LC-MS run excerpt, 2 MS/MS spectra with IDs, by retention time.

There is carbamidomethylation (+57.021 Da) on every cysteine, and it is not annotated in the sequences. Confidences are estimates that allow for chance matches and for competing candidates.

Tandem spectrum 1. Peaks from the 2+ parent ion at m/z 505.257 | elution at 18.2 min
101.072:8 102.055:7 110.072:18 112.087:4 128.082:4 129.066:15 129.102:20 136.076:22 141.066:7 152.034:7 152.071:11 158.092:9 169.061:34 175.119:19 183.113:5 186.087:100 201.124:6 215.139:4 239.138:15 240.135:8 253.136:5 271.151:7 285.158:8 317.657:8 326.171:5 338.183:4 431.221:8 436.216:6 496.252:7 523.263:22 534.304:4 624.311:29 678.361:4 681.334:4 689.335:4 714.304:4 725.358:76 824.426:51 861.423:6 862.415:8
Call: GQVTTGQYR
Reliability: almost certain
Theoretical neutral mass: 1008.4989 Da; Neutral mass: 1008.499 Da
Fragment matches: 101.072 imm Q; 112.087 imm R-NH3; 136.076 imm Y; 158.092 a2; 169.061 b2-NH3; 175.119 y1; 183.113 internal VT-H2O; 186.087 b2; 201.124 internal VT; 285.158 b3; 338.183 y2; 496.252 p-H2O 2+; 523.263 y4; 624.311 y5; 725.358 y6; 824.426 y7

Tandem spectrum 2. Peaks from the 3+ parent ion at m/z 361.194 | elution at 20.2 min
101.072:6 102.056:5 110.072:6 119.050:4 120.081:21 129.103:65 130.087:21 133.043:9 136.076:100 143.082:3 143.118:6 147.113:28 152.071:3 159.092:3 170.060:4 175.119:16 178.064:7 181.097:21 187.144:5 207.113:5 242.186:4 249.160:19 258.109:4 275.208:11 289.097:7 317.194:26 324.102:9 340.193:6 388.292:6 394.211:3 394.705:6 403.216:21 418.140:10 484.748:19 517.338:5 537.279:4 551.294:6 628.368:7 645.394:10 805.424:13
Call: LYCQELKK
Reliability: almost certain
Theoretical neutral mass: 1080.5638 Da; Neutral mass: 1080.560 Da
Fragment matches: 101.072 imm Q; 102.056 imm E; 129.103 y1-H2O; 130.087 y1-NH3; 133.043 imm C(cam); 136.076 imm Y; 147.113 y1; 242.186 internal LK; 249.160 a2; 258.109 internal QE; 275.208 y2; 289.097 internal CQ; 324.102 internal YC; 388.292 y3; 394.211 y6-H2O 2+; 394.705 y6-NH3 2+; 403.216 y6 2+; 418.140 internal CQE; 484.748 y7 2+; 517.338 y4; 628.368 y5-NH3; 645.394 y5; 805.424 y6

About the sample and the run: The analysed material came from Homo sapiens. Sample details: strain: HEK293T; medium: DMEM with 10% fetal calf serum and 2 mM glutamine; method: Q Exactive, HCD, label-free. Protease: trypsin. Fragmentation = HCD.